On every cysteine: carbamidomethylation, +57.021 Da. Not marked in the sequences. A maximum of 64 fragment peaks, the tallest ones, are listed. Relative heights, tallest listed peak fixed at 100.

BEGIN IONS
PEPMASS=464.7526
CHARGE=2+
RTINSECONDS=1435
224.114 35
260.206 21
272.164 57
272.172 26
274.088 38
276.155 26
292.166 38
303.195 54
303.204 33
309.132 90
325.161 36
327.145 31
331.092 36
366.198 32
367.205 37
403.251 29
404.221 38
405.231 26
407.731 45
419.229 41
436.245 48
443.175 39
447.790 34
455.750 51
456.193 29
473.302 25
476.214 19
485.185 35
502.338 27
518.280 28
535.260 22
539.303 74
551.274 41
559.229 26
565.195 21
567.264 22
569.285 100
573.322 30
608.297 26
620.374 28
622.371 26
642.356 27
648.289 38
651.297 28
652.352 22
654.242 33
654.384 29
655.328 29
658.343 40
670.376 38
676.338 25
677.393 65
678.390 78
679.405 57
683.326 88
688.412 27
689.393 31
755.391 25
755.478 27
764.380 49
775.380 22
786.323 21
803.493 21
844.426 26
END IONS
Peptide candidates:
#1 GGHGFGLGVK (confident)
Modifications: none; Chemical formula: C42H65N13O11; Monoisotopic mass: 927.4926 Da; Bonds covered: 7 of 9; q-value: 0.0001; Residues whose order the peaks leave open: G6-L7, V9-K10
What each peak is: a3 at 224.114 | y3 at 303.204 | b4 at 309.132 | y8++ at 407.731 | y9++ at 436.245 | precursor-H2O++ at 455.750 | b5 at 456.193 | y5 at 473.302 | b7-H2O at 608.297 | y6 at 620.374 | a8 at 655.328 | y7 at 677.393 | b8 at 683.326 | b9-H2O at 764.380

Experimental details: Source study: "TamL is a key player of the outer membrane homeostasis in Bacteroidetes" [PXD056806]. The sample derives from Flavobacterium johnsoniae. The sample: medium: CYE medium. Proteins were subjected to digestion with trypsin. For these measurements the instrument was timsTOF Pro.